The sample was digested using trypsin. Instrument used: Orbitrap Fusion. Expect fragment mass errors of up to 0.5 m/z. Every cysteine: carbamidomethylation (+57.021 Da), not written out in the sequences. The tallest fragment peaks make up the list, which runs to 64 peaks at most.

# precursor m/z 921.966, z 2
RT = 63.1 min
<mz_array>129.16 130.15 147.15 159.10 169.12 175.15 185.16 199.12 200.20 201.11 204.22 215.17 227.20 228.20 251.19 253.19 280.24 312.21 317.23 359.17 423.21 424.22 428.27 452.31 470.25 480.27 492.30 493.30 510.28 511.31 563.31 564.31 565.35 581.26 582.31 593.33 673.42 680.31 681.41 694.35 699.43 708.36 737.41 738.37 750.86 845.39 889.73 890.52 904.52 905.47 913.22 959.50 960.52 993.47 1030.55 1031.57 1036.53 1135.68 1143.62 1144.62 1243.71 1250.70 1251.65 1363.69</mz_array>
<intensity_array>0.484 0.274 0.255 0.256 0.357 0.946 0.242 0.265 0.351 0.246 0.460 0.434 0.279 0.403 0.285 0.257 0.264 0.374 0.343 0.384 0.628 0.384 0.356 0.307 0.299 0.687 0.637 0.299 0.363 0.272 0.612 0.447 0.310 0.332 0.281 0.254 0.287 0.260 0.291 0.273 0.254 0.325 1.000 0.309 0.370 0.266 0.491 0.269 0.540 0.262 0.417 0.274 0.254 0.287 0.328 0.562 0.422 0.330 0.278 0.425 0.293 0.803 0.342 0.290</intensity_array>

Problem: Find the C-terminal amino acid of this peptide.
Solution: Arginine, i.e. R.

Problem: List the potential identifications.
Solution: NLDHIDVDAIPAAHWR (confident)

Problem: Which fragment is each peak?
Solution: 159.10 Imm-W | 175.15 y1 | 200.20 a2 | 228.20 b2 | 480.27 b4 | 593.33 b5 | 673.42 b13++ or y12-H2O++ | 680.31 a6 | 708.36 b6 | 737.41 y6 | 738.37 y6 isotope | 750.86 y13++ | 913.22 precursor-H2O++ | 993.47 b9 | 1036.53 y9 | 1135.68 y10 | 1250.70 y11 | 1251.65 y11 isotope | 1363.69 y12

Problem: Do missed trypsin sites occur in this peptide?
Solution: No.

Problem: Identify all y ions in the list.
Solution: y1, y6, y9, y10, y11, y12 and y13.

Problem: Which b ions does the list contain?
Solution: b2, b4, b5, b6 and b9.

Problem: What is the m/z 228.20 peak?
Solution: Identity of m/z 228.20: b2 - the first 2 residues (NL), charge 1+.